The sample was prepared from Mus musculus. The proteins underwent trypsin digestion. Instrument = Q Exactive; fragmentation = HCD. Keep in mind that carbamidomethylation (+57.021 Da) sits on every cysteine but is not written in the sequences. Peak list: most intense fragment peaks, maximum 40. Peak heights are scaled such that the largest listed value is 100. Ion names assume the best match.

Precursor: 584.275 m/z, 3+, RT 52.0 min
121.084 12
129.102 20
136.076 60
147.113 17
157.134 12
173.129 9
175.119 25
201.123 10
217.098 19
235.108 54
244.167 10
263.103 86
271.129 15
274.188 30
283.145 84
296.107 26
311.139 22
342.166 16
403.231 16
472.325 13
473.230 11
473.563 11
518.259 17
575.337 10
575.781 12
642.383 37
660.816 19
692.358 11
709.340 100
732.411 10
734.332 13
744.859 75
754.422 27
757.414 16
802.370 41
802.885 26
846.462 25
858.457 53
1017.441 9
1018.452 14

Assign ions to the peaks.
175.119 = y1+ | 274.188 = y2+ | 403.231 = y3+ | 518.259 = y4+ | 734.332 = y6+ | 1017.441 = y9+ | 660.816 = y11++ | 709.340 = y12++ | 473.230 = y12+++ | 744.859 = y13++ | 802.370 = y14++ | 263.103 = b2+ | 235.108 = a2+ | 473.563 = y12+++ iso1

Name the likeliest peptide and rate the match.
FDAPFRPADTDDEVR (99%)